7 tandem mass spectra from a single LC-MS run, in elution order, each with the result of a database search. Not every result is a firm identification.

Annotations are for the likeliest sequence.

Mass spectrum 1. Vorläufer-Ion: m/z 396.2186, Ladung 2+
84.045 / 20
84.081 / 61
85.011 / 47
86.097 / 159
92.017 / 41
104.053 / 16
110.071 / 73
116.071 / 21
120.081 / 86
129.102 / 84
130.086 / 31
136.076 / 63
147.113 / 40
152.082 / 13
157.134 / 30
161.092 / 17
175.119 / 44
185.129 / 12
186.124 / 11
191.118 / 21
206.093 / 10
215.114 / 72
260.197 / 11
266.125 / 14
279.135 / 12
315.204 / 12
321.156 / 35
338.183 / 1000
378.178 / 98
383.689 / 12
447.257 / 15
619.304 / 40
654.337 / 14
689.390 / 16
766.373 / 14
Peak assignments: none made
Candidate peptides: no confident match
Neutral mass: 790.423 Da

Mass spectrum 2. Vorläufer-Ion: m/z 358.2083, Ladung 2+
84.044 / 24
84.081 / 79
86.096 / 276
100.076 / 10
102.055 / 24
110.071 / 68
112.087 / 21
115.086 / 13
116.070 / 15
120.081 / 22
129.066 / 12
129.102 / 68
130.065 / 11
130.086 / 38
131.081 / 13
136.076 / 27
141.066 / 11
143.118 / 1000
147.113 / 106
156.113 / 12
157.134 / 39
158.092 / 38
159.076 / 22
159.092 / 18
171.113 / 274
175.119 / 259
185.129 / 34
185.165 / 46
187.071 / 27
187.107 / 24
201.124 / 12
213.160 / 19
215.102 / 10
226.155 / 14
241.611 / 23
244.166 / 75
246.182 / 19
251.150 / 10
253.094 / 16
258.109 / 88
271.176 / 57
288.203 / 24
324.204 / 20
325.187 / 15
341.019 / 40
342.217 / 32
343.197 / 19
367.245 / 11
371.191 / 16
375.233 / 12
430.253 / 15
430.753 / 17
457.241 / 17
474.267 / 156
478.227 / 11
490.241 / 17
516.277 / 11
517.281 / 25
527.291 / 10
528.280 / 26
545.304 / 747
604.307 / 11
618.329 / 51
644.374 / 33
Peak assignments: imm. L/I 86.096 | imm. R-NH3 112.087 | a2 143.118 | int AI-CO 157.134 | y1-NH3 158.092 | int AD-CO 159.076 | b2 171.113 | y1 175.119 | int AI 185.129 | int AD 187.071 | int ADA 258.109 | y2-NH3 271.176 | y2 288.203 | y3-NH3 342.217 | int ADAI 371.191 | y4-NH3 457.241 | y4 474.267 | y5-H2O 527.291 | y5-NH3 528.280 | y5 545.304 | y6 644.374
Candidate peptides: {"AVADAIR": 0.80}
Neutral mass: 714.402 Da

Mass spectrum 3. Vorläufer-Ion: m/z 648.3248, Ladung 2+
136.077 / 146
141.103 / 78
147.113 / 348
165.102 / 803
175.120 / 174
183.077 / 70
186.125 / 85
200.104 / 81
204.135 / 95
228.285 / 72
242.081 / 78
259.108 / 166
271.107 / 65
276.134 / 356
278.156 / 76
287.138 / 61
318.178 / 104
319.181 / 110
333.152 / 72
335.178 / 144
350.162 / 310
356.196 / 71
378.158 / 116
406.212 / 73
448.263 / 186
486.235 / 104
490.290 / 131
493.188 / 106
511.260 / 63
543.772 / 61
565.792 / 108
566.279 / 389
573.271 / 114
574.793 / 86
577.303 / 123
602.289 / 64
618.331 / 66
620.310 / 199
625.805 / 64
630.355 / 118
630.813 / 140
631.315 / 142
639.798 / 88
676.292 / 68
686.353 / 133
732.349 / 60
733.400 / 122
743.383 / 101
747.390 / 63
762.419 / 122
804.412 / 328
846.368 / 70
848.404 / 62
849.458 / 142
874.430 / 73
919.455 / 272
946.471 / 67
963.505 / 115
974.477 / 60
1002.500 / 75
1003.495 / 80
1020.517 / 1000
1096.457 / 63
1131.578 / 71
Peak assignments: y1 147.113 | b2-NH3 259.108 | b2 276.134 | y2 278.156 | b3 333.152 | y3 335.178 | y4 448.263 | y10-H2O++ 565.792 | y10-NH3++ 566.279 | y10++ 574.793 | y5 577.303 | y6 762.419 | b7 848.404 | y7 849.458 | y8-NH3 946.471 | y8 963.505 | y9-H2O 1002.500 | y9-NH3 1003.495 | y9 1020.517
Candidate peptides: {"FQGNSK[Carbamidomethyl]ELGMK": 0.75}
Neutral mass: 1294.635 Da

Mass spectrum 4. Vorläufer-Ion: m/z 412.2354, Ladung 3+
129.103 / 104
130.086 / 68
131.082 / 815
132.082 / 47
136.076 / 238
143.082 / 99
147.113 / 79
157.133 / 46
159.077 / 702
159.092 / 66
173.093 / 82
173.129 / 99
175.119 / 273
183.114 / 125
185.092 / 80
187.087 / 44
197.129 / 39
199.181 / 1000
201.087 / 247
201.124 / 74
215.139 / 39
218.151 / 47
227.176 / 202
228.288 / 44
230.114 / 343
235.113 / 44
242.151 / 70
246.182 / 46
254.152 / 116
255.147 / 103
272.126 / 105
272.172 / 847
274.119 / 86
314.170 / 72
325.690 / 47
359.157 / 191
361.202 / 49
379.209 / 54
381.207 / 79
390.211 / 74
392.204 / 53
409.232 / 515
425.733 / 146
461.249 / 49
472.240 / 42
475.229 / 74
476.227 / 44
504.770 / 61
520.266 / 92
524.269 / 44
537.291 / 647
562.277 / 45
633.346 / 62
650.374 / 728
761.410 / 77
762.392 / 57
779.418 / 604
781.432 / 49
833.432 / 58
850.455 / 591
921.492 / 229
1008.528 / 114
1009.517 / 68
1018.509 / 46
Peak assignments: int SA-CO 131.082 | int AA 143.082 | int SA 159.077 | int AE-CO 173.093 | int LS-CO 173.129 | y1 175.119 | int LS-H2O 183.114 | a2 199.181 | int AE 201.087 | int LS 201.124 | b2 227.176 | int SAA 230.114 | int LQ 242.151 | y2-NH3 255.147 | int AAE 272.126 | y2 272.172 | int AEL 314.170 | y5++ 325.690 | int SAAE 359.157 | int LQH 379.209 | y6-H2O++ 381.207 | y6++ 390.211 | y3-NH3 392.204 | y3 409.232 | y7++ 425.733 | y8++ 461.249 | y9++ 504.770 | y4-NH3 520.266 | y4 537.291 | y5-NH3 633.346 | y5 650.374 | y6-H2O 761.410 | y6-NH3 762.392 | y6 779.418 | y7-NH3 833.432 | y7 850.455 | y8 921.492 | y9 1008.528
Candidate peptides: {"ILSAAELQHPR": 0.99}
Elemental formula: C54H91N17O16 | Calculated monoisotopic mass: 1233.6830 Da | Share of listed intensity explained: 85% | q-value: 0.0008 | Neutral mass: 1233.684 Da | Order taken from the database: none

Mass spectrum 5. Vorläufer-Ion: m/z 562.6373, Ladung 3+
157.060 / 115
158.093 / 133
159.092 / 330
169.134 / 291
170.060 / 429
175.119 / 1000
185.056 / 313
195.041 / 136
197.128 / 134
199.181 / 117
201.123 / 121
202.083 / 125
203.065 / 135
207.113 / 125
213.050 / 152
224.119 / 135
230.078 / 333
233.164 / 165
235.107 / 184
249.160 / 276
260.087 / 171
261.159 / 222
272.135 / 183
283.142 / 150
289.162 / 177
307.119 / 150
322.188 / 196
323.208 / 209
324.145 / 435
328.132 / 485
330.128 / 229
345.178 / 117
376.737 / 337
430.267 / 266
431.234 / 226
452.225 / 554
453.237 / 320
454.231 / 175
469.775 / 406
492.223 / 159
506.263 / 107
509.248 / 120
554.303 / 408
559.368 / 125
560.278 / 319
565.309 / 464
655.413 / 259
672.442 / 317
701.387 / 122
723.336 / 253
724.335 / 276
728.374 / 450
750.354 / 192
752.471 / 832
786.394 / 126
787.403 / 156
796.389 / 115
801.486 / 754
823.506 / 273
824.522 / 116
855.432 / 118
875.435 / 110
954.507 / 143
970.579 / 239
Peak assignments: a2 202.083 | b2-NH3 213.050 | b2 230.078 | y7++ 376.737 | y4 430.267 | y6 655.413 | y7 752.471 | y8 823.506 | y9 970.579
Candidate peptides: {"DNSDGIIFAPPKPSVK isolated at M+1": 0.90}
Elemental formula: C76H121N19O24 | Calculated monoisotopic mass: 1683.8832 Da | Share of listed intensity explained: 17% | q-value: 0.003 | Protein: TraB domain-containing protein (A0A8R2C946) | Neutral mass: 1684.890 Da (M+1 peak) | Order taken from the database: D1-N2, S3-I7, P11-K12, P13-K16

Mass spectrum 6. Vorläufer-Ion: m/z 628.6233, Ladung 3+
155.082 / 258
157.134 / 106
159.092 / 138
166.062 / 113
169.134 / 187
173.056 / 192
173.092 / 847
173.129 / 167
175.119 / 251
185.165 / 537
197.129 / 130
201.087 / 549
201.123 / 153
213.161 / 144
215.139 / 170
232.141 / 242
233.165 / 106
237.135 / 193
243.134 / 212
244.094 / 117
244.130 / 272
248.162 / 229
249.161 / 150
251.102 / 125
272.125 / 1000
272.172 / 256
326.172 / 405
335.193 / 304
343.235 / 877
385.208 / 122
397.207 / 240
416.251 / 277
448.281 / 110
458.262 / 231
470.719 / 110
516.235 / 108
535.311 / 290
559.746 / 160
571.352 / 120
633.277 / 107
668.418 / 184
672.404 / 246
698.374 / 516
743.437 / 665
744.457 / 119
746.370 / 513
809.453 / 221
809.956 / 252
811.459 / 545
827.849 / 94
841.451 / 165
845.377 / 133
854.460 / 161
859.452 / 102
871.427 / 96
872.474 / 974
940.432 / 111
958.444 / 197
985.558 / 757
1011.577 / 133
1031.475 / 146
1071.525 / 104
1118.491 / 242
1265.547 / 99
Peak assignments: imm. W 159.092 | y1 175.119 | a2 185.165 | b2 213.161 | y2 232.141 | y9++ 516.235 | y10++ 559.746 | y11++ 633.277 | y14-NH3++ 827.849 | y8 845.377 | y10 1118.491 | y11 1265.547
Candidate peptides: {"LVQDYFSWN[Ammonia-loss]GTDKDGR": 0.35}
Neutral mass: 1882.848 Da

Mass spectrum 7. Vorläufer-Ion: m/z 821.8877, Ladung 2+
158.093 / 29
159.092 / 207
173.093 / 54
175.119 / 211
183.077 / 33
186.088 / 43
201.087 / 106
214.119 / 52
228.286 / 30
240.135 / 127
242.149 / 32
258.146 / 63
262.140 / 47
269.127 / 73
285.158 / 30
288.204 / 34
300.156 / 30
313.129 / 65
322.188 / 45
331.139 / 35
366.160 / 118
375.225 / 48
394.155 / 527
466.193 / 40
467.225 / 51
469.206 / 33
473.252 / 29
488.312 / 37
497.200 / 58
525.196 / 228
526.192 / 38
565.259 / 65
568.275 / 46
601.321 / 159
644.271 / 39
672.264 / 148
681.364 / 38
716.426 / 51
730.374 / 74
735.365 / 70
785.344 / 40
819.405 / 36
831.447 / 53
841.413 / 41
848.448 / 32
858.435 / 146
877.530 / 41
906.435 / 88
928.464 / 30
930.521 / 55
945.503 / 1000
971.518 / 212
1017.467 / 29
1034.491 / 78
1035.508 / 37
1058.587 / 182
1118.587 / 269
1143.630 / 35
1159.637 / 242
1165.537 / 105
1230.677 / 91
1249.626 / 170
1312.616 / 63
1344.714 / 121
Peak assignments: y1-NH3 158.093 | y1 175.119 | a3 366.160 | b3 394.155 | a4 497.200 | b4 525.196 | a5 644.271 | b5 672.264 | y6 730.374 | b6 785.344 | y7-NH3 841.413 | y7 858.435 | y8 971.518 | y9 1118.587 | y10 1249.626
Candidate peptides: {"C[Pyro-carbamidomethyl]LHMFLQEPTIDR": 0.70}
Neutral mass: 1641.761 Da

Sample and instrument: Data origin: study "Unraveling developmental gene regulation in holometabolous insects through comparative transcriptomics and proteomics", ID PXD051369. Organism: Bombyx mori. Enzyme used for proteolysis: trypsin. Spectra were recorded on Orbitrap Exploris 480 using HCD fragmentation.